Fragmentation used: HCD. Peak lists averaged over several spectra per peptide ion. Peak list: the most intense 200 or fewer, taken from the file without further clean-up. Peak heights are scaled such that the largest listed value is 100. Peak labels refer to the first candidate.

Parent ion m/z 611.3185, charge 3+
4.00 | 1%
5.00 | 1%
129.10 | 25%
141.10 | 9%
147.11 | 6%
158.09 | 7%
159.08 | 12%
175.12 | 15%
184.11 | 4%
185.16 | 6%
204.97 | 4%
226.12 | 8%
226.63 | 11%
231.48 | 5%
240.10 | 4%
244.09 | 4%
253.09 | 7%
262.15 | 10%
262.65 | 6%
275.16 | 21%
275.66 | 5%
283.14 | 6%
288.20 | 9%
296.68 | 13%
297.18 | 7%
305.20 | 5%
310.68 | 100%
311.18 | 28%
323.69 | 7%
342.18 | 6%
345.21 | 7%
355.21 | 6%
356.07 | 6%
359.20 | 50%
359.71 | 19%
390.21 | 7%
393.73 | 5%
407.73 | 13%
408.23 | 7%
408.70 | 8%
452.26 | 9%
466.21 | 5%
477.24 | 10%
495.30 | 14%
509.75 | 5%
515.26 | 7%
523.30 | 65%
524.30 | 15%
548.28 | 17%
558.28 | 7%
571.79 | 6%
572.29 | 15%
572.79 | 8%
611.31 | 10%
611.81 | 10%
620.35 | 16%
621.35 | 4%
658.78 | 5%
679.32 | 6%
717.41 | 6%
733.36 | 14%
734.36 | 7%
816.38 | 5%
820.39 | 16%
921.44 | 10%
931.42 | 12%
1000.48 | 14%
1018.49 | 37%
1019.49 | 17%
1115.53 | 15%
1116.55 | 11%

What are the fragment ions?
m/z 175.12: y1
m/z 262.15: y2
m/z 390.21: y4
m/z 477.24: y5
m/z 548.28: y6
m/z 733.36: y8
m/z 820.39: y9
m/z 921.44: y10
m/z 1018.49: y11
m/z 509.75: y11^2
m/z 1115.53: y12
m/z 558.28: y12^2
m/z 355.21: b3
m/z 452.26: b4
m/z 226.63: b4^2
m/z 523.30: b5
m/z 620.35: b6
m/z 310.68: b6^2
m/z 717.41: b7
m/z 359.20: b7^2
m/z 407.73: b8^2
m/z 158.09: y1-NH3
m/z 1000.48: y11-H2O
m/z 495.30: a5
m/z 611.31: p^3
m/z 159.08: internal-AS
m/z 311.18: b6^2 isotope
m/z 359.71: b7^2 isotope
m/z 408.23: b8^2 isotope
m/z 524.30: b5 isotope
m/z 621.35: b6 isotope
m/z 734.36: y8 isotope
m/z 1019.49: y11 isotope
m/z 1116.55: y12 isotope

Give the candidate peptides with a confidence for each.
PTRPAPPPPTSGQASGASR [very strong]